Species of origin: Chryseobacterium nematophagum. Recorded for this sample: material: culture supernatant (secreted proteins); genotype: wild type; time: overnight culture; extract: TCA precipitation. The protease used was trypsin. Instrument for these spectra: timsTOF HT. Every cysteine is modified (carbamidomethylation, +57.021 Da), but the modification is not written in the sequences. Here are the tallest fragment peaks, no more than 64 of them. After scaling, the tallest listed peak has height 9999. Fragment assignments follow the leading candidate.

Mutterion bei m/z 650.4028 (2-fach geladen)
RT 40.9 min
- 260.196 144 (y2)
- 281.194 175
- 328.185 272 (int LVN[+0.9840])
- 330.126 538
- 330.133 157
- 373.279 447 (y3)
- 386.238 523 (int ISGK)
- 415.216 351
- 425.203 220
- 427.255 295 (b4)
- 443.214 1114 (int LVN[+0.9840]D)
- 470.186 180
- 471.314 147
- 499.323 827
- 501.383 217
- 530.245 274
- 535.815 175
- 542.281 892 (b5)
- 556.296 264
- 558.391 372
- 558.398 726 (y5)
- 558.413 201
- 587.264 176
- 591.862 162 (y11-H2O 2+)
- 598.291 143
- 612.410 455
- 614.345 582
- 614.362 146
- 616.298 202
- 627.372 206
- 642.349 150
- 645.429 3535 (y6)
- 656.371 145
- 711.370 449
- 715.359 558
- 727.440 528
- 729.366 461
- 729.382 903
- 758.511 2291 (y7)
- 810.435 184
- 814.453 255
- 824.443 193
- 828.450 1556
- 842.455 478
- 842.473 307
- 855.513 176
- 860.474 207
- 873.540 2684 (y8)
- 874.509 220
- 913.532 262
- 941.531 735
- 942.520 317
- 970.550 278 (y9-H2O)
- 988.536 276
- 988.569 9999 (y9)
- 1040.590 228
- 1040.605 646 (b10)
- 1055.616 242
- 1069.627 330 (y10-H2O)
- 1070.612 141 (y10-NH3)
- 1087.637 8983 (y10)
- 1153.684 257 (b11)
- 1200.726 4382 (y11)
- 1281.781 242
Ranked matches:
* VLVN[+0.9840]DISGKLIK - very high, 99%
Elemental formula: C59H106N14O18
Calculated mass: 1298.7810 Da
Precursor mass error: +7.8 ppm
Intensity explained: 72%
Precursor neutral mass: 1298.791 Da